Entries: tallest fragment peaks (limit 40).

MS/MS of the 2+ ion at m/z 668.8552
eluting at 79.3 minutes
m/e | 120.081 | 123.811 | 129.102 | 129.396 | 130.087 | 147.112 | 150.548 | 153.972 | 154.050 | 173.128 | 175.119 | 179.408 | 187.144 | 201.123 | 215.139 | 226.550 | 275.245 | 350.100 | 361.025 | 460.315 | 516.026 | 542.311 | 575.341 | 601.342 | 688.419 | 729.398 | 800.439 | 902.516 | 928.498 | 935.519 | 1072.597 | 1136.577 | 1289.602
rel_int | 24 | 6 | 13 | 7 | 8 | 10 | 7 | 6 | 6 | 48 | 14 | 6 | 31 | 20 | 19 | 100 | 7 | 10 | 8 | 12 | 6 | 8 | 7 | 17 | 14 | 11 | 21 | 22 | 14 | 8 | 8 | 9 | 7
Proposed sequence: SLSM(ox)DVIDTLVK (confident, 99%)
Modifications: oxidation on M4
Molecular formula: C57H101N13O21S
Error: +0.2 ppm
Matched intensity: 34%
Neutral mass: 1335.696 Da
Interpreted peaks: 129.102 = y1-H2O, 130.087 = y1-NH3, 147.112 = y1, 173.128 = a2, 201.123 = b2, 350.100 = int SM(ox)D, 460.315 = y4, 575.341 = y5, 688.419 = y6, 902.516 = y8, 1136.577 = y10
Probably co-isolated: TIVFLGFGNQGAAQAQNLR (3+, m/z 669.03): 175.119 = y1, 215.139 = b2, 601.342 = y5, 729.398 = y6, 800.439 = y7, 928.498 = y9

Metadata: Origin (species): Fomitopsis pinicola. Proteins run briefly into SDS-PAGE, excised as a single band, trypsin digested; peptides analysed by LC-MS/MS on an Orbitrap (Q-Exactive HF / Exploris 480). Proteins were proteolysed with trypsin. Measured on Orbitrap Exploris 480.